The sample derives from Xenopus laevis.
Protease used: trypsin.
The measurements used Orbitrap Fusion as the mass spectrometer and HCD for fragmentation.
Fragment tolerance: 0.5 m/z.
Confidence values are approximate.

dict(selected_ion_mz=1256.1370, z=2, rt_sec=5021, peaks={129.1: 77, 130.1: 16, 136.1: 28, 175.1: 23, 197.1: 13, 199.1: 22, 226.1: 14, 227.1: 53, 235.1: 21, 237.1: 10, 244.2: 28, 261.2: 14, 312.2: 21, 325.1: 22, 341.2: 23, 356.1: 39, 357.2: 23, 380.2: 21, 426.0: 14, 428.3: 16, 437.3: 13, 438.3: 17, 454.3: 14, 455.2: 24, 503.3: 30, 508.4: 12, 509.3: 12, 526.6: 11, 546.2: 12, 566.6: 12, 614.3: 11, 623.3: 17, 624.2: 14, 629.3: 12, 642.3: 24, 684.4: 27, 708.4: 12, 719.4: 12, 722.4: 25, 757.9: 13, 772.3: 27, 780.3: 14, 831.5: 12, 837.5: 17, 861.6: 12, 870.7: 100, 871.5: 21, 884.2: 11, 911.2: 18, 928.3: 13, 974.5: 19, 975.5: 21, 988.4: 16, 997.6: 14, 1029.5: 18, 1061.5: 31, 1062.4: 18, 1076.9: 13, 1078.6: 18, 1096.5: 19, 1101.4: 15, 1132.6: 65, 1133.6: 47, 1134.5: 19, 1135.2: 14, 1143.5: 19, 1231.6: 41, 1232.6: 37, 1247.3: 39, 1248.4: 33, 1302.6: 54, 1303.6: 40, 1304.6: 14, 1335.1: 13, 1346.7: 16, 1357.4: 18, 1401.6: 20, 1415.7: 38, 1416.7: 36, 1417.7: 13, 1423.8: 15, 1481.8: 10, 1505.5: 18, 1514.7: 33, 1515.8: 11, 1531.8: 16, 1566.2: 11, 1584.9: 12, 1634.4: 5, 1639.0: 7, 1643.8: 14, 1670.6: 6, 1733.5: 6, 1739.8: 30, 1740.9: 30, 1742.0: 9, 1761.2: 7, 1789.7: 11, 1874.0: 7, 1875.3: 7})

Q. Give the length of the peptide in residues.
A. It contains 23 residues.

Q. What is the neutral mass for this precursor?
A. 2510.259 Da [(m/z − 1.00728) × 2].

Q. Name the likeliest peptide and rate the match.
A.
- LLEVSDDPQVLAVASHDVGEYVR (99%)

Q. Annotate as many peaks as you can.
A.
136.1  Y immonium
175.1  y1
199.1  a2
227.1  b2
356.1  b3
437.3  b4-H2O or y3
455.2  b4
623.3  y5
629.3  a6
708.4  y13++
722.4  y6
757.9  y14++
772.3  b7
837.5  y7
870.7  y16++
974.5  y8
997.6  b9
1061.5  y9
1062.4  y9 M+1
1078.6  b10-H2O or y20++
1096.5  b10
1132.6  y10
1133.6  y10 M+1
1231.6  y11
1232.6  y11 M+1
1247.3  precursor-H2O++
1302.6  y12
1303.6  y12 M+1
1415.7  y13
1416.7  y13 M+1
1514.7  y14
1515.8  y14 M+1
1739.8  y16
1740.9  y16 M+1
1789.7  b17